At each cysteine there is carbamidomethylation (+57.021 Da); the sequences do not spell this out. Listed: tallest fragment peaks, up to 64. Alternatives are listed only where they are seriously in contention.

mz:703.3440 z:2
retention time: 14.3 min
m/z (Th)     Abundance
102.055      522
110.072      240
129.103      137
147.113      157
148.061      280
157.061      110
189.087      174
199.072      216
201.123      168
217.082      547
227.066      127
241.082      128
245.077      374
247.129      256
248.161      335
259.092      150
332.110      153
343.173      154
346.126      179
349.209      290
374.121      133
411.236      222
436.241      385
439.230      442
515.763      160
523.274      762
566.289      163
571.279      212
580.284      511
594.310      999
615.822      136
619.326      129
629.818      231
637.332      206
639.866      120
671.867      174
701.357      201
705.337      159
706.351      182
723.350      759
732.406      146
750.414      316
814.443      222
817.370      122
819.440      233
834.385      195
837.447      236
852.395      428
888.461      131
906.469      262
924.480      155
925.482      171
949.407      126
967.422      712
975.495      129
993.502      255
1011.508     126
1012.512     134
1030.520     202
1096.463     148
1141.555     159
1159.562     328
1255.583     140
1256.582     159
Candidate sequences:
  RADKTELSEEVE (prob. 99%)
PTMs: none
Chemical formula: C57H96N16O25
Monoisotopic mass: 1404.6733 Da
Precursor mass error: +0.1 ppm
Matched intensity: 24%
Cleavages seen: 6 of 11
Source protein: Sigma-54 modulation protein, putative (VC_0706, Q9KU23)
Protein's organism: Vibrio cholerae
Order not shown by the fragments: R1-D3, K4-E6, S8-E9
Peak labels:
immonium E: 102.055
y1: 148.061
y2: 247.129
b3: 343.173
int. SEE: 346.126
b9^2: 515.763
b10-H2O^2: 571.279
b10^2: 580.284
b11^2: 629.818
b6: 701.357
y6: 705.337
b7: 814.443
b9-H2O: 1012.512
b9: 1030.520
b10-H2O: 1141.555
b10: 1159.562
Probable co-eluting peptide: LSTHPTLSSSEDEEASSTTK, 3+, precursor 702.99. Ions: y1 147.113, b2 201.123, y2 248.161, y3 349.209, y4 436.241, b4 439.230, y5 523.274, y6 594.310, b6 637.332, y7 723.350, b7 750.414, b8 837.447, y8 852.395, b9 924.480, y9 967.422, b10 1011.508, y10 1096.463, b12 1255.583

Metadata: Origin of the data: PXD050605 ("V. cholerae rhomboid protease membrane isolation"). Sample origin: Vibrio cholerae O1 biovar El Tor str. N16961. Proteins were cut into peptides with trypsin. Data were collected on Orbitrap Fusion Lumos.